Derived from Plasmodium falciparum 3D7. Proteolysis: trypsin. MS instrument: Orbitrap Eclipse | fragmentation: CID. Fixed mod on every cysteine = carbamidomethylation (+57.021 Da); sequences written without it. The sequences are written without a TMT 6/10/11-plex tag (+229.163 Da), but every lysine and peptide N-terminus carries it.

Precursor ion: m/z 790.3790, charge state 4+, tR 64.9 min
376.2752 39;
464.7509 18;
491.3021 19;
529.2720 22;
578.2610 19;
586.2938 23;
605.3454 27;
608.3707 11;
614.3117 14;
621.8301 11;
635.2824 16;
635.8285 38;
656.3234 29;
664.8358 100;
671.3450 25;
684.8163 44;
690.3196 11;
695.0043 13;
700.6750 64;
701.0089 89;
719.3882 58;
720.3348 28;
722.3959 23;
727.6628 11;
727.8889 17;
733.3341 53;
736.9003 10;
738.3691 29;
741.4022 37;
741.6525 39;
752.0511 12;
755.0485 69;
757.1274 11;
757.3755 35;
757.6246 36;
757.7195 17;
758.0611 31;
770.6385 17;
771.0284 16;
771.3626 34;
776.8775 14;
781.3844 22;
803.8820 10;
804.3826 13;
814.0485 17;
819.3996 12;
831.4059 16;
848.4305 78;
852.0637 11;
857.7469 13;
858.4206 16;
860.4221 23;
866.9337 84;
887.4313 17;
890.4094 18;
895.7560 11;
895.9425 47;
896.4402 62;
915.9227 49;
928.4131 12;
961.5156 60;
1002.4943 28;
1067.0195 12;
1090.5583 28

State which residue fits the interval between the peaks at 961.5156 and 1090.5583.
Between the peaks lies a gap of 129.0427, matching glutamate (E), for which the residue mass is 129.0426.

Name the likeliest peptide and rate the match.
HLQNS(ph)HENVAIYDTHEIENNDK - 99%

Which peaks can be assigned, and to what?
mz,ion
376.2752,y1
491.3021,y2
605.3454,y3
719.3882,y4
848.4305,y5
961.5156,y6
1090.5583,y7
614.3117,y8²⁺
664.8358,y9²⁺
803.8820,y11²⁺
860.4221,y12²⁺
895.9425,y13²⁺
1002.4943,y15²⁺
1067.0195,y16²⁺
608.3707,b3
578.2610,b7²⁺
635.2824,b8²⁺
684.8163,b9²⁺
720.3348,b10²⁺
776.8775,b11²⁺
915.9227,b13²⁺
690.3196,b15³⁺
733.3341,b16³⁺
771.0284,b17³⁺
814.0485,b18³⁺
852.0637,b19³⁺
928.4131,b21³⁺
831.4059,y5-NH3
656.3234,y9-NH3²⁺
887.4313,y13-NH3²⁺
464.7509,b6-H3PO4²⁺
529.2720,b7-H3PO4²⁺
586.2938,b8-H3PO4²⁺
635.8285,b9-H3PO4²⁺
671.3450,b10-H3PO4²⁺
727.8889,b11-H3PO4²⁺
866.9337,b13-H3PO4²⁺
771.3626,b17³⁺ 13C
804.3826,y11²⁺ 13C
896.4402,y13²⁺ 13C

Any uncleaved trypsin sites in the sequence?
None present.

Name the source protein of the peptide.
Putative autophagy-related protein 11 (ATG11, Q8I659), residues 165 to 186.

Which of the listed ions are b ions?
b3, b7, b8, b9, b10, b11, b13, b15, b16, b17, b18, b19 and b21.

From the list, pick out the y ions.
y1, y2, y3, y4, y5, y6, y7, y8, y9, y11, y12, y13, y15 and y16.